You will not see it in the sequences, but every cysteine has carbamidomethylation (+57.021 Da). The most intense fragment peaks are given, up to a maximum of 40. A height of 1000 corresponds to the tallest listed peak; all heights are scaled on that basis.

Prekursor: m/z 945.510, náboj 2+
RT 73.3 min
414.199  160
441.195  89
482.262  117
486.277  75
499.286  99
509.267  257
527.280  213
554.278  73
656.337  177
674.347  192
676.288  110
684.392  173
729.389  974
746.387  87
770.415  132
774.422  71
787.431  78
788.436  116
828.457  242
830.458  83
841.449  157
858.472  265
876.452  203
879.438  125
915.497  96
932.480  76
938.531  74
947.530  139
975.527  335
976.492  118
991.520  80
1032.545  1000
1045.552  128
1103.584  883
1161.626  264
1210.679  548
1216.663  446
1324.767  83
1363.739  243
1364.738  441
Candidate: EGINIFLAGFVPTENLR (confidence 0.99)
PTMs: none | Formula: C87H136N22O25 | Theoretical neutral mass: 1889.0047 Da | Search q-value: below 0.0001 | Protein's organism: Arabidopsis thaliana | Measured neutral mass: 1889.005 Da | Order not shown by the fragments: E1-N4, P12-R17
Ion assignments: 1032.545 y9; 729.389 y6; 1103.584 y10; 1216.663 y11; 975.527 y8; 858.472 b8; 1161.626 b11; 509.267 b5-H2O; 1363.739 y12; 828.457 y7; 527.280 b5; 674.347 b6; 656.337 b6-H2O; 414.199 b4; 841.449 b8-NH3; 770.415 b7-NH3; 499.286 a5; 915.497 b9; 787.431 b7

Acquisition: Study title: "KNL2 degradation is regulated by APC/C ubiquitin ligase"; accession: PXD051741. Organism of origin: Arabidopsis thaliana. Sample conditions: extract: IgG bead affinity purification, in-gel tryptic digest. Digestion of the proteins employed trypsin. Measured on maXis.